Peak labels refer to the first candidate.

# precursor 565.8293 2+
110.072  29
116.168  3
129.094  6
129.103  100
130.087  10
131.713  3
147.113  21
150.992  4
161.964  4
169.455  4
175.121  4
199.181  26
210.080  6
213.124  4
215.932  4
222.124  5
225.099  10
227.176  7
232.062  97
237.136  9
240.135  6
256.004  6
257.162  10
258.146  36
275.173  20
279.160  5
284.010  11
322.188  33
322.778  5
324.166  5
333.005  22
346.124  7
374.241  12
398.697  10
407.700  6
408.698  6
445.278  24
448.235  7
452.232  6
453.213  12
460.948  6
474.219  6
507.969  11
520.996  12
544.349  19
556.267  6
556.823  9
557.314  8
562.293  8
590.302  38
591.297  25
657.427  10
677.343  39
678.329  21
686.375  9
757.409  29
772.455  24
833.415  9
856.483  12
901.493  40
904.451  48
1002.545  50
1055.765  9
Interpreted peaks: y1 +K (147.113); y2 +Q (275.173); y3 +V (374.241); y4 +A (445.278); y5 +V (544.349); y6 +I (657.427); y7 +D (772.455); y8 +E (901.493); y9 +T (1002.545); b4 (474.219); b6 +IV (686.375); b7 +A (757.409); b8 +V (856.483); y1-H2O (129.103); y1-NH3 (130.087); y2-H2O (257.162); y2-NH3 (258.146); b2-NH3 (213.124); p-H2O++ (556.823); p-NH3++ (557.314); internal-TED (346.124)
Putative IDs:
1. KTEDIVAVQK, confident, 99%
PTMs: none; Elemental formula: C49H87N13O17; Calculated monoisotopic mass: 1129.6343 Da; Error: +8.6 ppm; Species: Homo sapiens

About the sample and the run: Sample origin: Homo sapiens. Method used for fragmentation: HCD.